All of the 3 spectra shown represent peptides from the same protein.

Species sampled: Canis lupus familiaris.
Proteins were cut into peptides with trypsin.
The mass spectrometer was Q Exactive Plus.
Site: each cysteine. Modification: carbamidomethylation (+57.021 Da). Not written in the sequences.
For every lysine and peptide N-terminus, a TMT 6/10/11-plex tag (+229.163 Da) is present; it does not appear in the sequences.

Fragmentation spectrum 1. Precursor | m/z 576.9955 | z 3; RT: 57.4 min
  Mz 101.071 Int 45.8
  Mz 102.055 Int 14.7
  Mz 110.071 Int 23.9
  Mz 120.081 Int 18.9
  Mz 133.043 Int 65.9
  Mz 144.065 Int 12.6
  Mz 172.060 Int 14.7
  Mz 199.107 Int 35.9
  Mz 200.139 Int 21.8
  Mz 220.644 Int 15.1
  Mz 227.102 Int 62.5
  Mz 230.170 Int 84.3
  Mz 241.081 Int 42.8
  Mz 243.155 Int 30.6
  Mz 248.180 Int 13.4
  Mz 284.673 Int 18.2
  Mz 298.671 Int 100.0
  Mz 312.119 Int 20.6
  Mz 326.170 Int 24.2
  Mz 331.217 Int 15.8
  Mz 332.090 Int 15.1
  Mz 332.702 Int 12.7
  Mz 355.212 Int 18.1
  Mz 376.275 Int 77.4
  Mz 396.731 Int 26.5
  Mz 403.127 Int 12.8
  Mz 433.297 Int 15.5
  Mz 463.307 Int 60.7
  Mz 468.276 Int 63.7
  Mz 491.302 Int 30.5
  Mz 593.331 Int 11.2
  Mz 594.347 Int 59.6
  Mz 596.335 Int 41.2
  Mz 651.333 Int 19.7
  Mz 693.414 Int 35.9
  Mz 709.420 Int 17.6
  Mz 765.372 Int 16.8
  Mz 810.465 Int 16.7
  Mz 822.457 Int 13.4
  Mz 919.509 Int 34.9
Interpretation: THQLTPEVMSK - 0.99
Explained peaks: Q immonium 101.071; E immonium 102.055; H immonium 110.071; internal-TP 199.107; internal-PE 227.102; tag ion 230.170; b3^2+ 298.671; internal-PEV 326.170; b1 331.217; b4^2+ 355.212; y1 376.275; b5-18^2+ 396.731; y2 463.307; b2 468.276; y3 594.347; b3 596.335; y4 693.414; b4 709.420; b5 810.465; y5 822.457; y6 919.509

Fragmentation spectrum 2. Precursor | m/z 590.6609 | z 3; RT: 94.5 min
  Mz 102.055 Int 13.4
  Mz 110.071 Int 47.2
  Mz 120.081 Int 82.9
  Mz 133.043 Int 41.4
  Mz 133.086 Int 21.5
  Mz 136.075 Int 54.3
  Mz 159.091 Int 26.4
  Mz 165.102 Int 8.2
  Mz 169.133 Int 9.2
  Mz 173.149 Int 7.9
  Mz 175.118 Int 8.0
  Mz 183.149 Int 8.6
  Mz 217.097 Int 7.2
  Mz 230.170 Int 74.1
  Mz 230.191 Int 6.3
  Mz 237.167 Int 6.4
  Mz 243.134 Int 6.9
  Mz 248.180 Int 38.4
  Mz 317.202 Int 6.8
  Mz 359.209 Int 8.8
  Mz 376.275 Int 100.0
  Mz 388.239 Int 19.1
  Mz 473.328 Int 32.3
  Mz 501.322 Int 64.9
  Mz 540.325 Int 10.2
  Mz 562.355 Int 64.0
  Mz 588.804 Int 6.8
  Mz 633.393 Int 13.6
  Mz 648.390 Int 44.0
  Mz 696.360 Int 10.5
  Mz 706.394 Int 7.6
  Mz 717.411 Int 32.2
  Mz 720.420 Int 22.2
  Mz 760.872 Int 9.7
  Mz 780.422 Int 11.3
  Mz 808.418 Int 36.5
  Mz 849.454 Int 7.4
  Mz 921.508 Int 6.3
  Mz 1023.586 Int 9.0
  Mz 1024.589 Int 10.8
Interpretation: SALFCLESAWK - 0.99
Explained peaks: E immonium 102.055; F immonium 120.081; C(cam) immonium 133.043; W immonium 159.091; tag ion 230.170; internal-LE 243.134; b1 317.202; y1 376.275; b2 388.239; a3 473.328; b3 501.322; y2 562.355; y3 633.393; b4 648.390; y4 720.420; a5 780.422; b5 808.418; y5 849.454; b6 921.508

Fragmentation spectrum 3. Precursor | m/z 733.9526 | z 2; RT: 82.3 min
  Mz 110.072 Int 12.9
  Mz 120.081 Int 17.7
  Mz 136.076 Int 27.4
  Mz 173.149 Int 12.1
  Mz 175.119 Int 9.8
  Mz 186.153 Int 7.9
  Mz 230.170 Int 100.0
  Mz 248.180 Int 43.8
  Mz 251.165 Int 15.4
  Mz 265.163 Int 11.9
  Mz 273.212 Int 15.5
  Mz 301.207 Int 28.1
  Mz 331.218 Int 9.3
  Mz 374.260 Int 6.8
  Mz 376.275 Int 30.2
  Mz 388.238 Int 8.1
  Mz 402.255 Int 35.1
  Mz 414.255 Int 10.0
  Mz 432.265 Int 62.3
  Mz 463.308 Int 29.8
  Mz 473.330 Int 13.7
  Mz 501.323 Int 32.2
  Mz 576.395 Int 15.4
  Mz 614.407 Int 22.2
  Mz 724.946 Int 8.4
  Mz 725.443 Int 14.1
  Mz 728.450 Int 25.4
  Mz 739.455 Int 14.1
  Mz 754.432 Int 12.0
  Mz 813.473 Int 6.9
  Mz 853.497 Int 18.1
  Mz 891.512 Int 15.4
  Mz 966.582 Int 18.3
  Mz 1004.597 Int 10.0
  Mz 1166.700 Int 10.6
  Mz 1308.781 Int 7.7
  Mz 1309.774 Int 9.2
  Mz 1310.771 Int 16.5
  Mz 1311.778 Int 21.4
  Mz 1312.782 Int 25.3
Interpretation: ATVLNYLSK - 0.99
Explained peaks: Y immonium 136.076; tag ion 230.170; a1 273.212; b1 301.207; a2 374.260; y1 376.275; b2 402.255; y2 463.308; a3 473.330; b3 501.323; y3 576.395; b4 614.407; precursor-18^2+ 724.946; precursor-17^2+ 725.443; b5 728.450; y4 739.455; y5 853.497; b6 891.512; y6 966.582; b7 1004.597; y8 1166.700

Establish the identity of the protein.
Alpha-2-macroglobulin (A2M, A0A8C0PDB0).

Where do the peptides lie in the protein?
ATVLNYLSK (815-823), THQLTPEVMSK (994-1004), SALFCLESAWK (1124-1134).

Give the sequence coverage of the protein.
2% coverage, from 31 of 1475 residues.